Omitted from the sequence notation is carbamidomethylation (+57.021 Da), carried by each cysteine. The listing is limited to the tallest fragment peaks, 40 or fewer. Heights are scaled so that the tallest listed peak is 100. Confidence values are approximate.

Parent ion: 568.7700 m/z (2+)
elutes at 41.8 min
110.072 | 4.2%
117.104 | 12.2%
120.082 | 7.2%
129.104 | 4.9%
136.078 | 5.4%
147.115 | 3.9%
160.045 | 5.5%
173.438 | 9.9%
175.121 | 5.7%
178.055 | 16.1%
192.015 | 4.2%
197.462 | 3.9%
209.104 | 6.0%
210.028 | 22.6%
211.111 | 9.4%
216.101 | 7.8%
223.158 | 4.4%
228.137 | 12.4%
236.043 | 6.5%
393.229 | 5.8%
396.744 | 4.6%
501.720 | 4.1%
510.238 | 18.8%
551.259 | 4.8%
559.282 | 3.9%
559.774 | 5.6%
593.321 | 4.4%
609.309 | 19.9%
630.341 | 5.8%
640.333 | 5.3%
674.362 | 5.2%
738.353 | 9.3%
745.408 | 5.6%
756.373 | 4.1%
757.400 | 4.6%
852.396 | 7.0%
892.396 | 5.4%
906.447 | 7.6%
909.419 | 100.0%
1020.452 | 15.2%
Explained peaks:
| m/z | ion |
|---|---|
| 175.121 | y1 +R |
| 393.229 | y3 +AF |
| 609.309 | y5 +SE |
| 738.353 | y6 +E |
| 852.396 | y7 +N |
| 909.419 | y8 +G |
| 228.137 | b2 +VQ |
| 892.396 | y8-17 |
| 1020.452 | y9-17 |
| 211.111 | b2-17 |
| 510.238 | b5-18 |
| 559.774 | precursor-18^2+ |
| 120.082 | Imm-F |
Plausible peptides: {"VQGNESEAFR": "99%"}
Calculated mass: 1135.5258 Da | Explained intensity: 56% | Termini: one end was not made by the enzyme

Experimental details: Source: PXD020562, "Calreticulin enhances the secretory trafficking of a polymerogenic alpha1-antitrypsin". In terms of species, the sample is from Homo sapiens. The sample: strain: Huh7.5; material: hepatoma cells; treatment: transfected with eYFP-ATZ; extract: GFP-Trap pull-down of eYFP-ATZ. Cleaved with trypsin. Peptide fragmentation: HCD.